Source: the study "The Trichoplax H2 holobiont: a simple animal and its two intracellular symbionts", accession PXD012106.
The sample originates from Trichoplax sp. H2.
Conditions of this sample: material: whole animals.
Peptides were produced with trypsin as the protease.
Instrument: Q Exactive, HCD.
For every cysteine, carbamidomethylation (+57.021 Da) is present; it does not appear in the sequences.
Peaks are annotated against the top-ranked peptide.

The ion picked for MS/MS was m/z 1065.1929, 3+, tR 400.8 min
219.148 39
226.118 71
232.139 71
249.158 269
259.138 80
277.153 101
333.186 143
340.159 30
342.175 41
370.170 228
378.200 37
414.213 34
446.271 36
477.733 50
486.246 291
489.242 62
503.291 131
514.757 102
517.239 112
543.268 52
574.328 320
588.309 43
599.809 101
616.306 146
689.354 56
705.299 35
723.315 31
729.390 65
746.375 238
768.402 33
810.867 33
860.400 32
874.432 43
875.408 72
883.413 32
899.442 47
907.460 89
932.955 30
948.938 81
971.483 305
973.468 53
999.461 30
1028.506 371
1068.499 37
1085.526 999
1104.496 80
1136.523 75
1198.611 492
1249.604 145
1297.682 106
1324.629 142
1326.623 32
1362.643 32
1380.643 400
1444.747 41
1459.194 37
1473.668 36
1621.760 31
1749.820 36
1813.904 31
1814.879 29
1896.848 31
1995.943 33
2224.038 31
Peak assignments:
  232.139 y2 +GR
  333.186 y3 +T
  446.271 y4 +L
  503.291 y5 +G
  574.328 y6 +A
  689.354 y7 +D
  746.375 y8 +G
  874.432 y9 +Q
  971.483 y10 +P
  486.246 y10^2
  1028.506 y11 +G
  514.757 y11^2
  1085.526 y12 +G
  543.268 y12^2
  1198.611 y13 +I
  599.809 y13^2
  1297.682 y14 +V
  1444.747 y15 +F
  1813.904 y19
  907.460 y19^2
  1459.194 y28^2
  277.153 b2 +YI
  378.200 b3 +T
  723.315 b6 +DET
  999.461 b8 +IY
  1136.523 b9 +H
  1249.604 b10 +I
  1380.643 b11 +M
  1621.760 b14 +PSG
  1749.820 b15 +Q
  875.408 b15^2
  948.938 b16^2 +F
  1995.943 b17 +V
  477.733 y10-17^2
  1068.499 y12-17
  705.299 b6-18
  616.306 b10-18^2
  1362.643 b11-18
  249.158 a2
  226.118 int(PQ)
  340.159 int(GGPQ)
  370.170 int(PSGQ)
  414.213 int(IYH)
  517.239 int(PSGQF)
ID: YITDETIYHIMPSGQFVIGGPQGDAGLTGR
How sure: 99%
Could also be: none in contention
Modifications: none
Error: +0.6 ppm
Matched intensity: 86%
Bonds covered: 22 of 29
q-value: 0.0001
Neutral mass: 3192.557 Da
Order not fixed by the main ion series: Y1-I2, D4-T6, I7-Y8, P12-G14, G29-R30